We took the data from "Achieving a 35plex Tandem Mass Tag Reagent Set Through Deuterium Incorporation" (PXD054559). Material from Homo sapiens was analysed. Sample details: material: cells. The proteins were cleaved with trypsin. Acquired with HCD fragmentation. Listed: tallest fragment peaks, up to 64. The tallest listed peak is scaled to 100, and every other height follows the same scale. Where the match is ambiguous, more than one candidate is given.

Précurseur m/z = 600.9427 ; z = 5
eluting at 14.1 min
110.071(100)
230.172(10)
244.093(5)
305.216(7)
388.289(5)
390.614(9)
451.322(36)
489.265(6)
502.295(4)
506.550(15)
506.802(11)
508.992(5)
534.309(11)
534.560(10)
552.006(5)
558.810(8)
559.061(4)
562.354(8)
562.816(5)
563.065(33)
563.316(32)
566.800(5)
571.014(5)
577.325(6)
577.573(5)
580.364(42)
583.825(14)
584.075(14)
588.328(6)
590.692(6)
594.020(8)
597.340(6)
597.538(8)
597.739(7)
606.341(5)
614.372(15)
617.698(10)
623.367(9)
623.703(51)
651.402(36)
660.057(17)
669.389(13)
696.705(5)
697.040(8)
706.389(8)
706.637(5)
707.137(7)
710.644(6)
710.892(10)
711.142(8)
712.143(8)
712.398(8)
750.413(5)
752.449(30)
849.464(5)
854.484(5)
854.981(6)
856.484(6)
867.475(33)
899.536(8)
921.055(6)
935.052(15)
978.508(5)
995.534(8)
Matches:
  (tmtpro)-K(tmtpro)K(tmtpro)PEEEGSAHQDTAEK(tmtpro) - 99%
Precursor error: +3.4 ppm; Share of listed intensity explained: 56%; Bond coverage: 12 of 15; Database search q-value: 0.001; Precursor neutral mass: 2999.677 Da
Marked peaks:
110.071	immonium H
244.093	internal-QD
305.216	tag ion
390.614	b2+++
451.322	y1
489.265	y6-H2O++
508.992	b5+++
552.006	b6+++
562.354	y2-H2O
566.800	y7++
571.014	b7+++
580.364	y2
597.340	p-H2O^5
597.538	p-NH3^5
597.739	p-NH3^5 13C
623.703	b9+++
651.402	y3
669.389	b10+++
750.413	b12+++
752.449	y4
849.464	y5-H2O
867.475	y5
899.536	b8++
935.052	b9++
978.508	y6-NH3
995.534	y6